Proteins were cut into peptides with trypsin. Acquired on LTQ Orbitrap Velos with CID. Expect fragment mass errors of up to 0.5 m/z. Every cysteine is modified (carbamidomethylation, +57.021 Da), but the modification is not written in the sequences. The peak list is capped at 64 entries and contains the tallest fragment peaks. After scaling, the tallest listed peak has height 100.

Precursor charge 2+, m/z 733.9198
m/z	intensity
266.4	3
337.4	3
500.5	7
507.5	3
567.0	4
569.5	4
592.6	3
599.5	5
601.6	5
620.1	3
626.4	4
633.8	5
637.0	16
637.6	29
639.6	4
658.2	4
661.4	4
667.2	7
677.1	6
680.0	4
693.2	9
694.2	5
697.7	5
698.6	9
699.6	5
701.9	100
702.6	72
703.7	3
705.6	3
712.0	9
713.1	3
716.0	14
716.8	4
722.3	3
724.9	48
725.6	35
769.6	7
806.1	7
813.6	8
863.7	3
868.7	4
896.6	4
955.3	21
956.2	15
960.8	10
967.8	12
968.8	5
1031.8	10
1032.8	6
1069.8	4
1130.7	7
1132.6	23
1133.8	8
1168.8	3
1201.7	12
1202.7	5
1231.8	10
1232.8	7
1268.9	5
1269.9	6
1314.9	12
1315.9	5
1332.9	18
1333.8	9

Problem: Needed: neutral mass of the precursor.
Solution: 1465.825 Da, found by subtracting 1.00728 from the m/z and multiplying the difference by 2.

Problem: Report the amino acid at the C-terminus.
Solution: Lysine, symbol K.

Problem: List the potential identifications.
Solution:
* K[Label:13C(6)]TVTAM[Oxidation]DVVYALK[Label:13C(6)] (prob. 0.99)

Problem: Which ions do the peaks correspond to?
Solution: 266.4 is y2 | 337.4 is y3 | 500.5 is y4 | 599.5 is y5 | 698.6 is y6 | 813.6 is y7 | 960.8 is y8 | 1031.8 is y9 | 1132.6 is y10 | 567.0 is y10 2+ | 1231.8 is y11 | 1332.9 is y12 | 667.2 is y12 2+ | 507.5 is b5 | 769.6 is b7 | 868.7 is b8 | 967.8 is b9 | 1130.7 is b10 | 1201.7 is b11 | 1314.9 is b12 | 637.6 is b6-NH3 | 724.9 is parent-H2O 2+ | 699.6 is y6 13C | 968.8 is b9 13C | 1032.8 is y9 13C | 1202.7 is b11 13C | 1232.8 is y11 13C | 1333.8 is y12 13C